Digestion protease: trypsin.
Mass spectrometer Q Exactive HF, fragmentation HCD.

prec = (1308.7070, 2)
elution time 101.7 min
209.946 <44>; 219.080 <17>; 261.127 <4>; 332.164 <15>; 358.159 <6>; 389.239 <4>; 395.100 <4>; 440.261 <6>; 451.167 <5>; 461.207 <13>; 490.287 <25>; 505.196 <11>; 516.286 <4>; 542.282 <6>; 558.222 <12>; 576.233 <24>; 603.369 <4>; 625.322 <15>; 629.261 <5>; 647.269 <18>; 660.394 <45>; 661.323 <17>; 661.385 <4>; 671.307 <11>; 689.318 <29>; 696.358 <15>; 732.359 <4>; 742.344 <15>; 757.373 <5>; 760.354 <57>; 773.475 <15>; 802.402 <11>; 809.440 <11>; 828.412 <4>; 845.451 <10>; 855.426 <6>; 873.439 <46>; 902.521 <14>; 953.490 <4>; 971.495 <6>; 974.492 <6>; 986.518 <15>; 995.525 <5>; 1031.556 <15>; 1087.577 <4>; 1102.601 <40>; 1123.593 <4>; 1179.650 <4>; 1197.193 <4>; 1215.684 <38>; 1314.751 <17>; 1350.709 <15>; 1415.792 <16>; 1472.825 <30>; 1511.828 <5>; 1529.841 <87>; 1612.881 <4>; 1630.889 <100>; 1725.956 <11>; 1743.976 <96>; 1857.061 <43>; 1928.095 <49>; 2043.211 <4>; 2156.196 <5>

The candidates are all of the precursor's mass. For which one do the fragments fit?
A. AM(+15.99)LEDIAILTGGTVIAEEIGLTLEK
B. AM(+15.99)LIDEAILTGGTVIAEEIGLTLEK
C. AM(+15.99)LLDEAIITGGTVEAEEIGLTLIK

Pick A, AM(+15.99)LEDIAILTGGTVIAEEIGLTLEK. Ion matches (b and y): 27 for A, 24 for B and 16 for C.

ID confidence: very strong
Fragment ions:
- 389.239: y(3)
- 490.287: y(4)
- 603.369: y(5)
- 660.394: y(6)
- 773.475: y(7)
- 902.521: y(8)
- 1031.556: y(9)
- 1102.601: y(10)
- 1215.684: y(11)
- 1314.751: y(12)
- 1415.792: y(13)
- 1472.825: y(14)
- 1529.841: y(15)
- 1630.889: y(16)
- 1743.976: y(17)
- 1857.061: y(18)
- 1928.095: y(19)
- 2156.196: y(21)
- 219.080: b(2)
- 332.164: b(3)
- 461.207: b(4)
- 576.233: b(5)
- 689.318: b(6)
- 760.354: b(7)
- 873.439: b(8)
- 986.518: b(9)
- 1087.577: b(10)
- 1511.828: y(15)-H2O
- 1612.881: y(16)-H2O
- 1725.956: y(17)-H2O
- 558.222: b(5)-H2O
- 625.322: b(6)-CH4SO
- 671.307: b(6)-H2O
- 696.358: b(7)-CH4SO
- 742.344: b(7)-H2O
- 809.440: b(8)-CH4SO
- 855.426: b(8)-H2O
- 661.323: a(6)
- 732.359: a(7)
- 261.127: internal M(+15.99)L
- 358.159: internal LED
- 505.196: internal M(+15.99)LED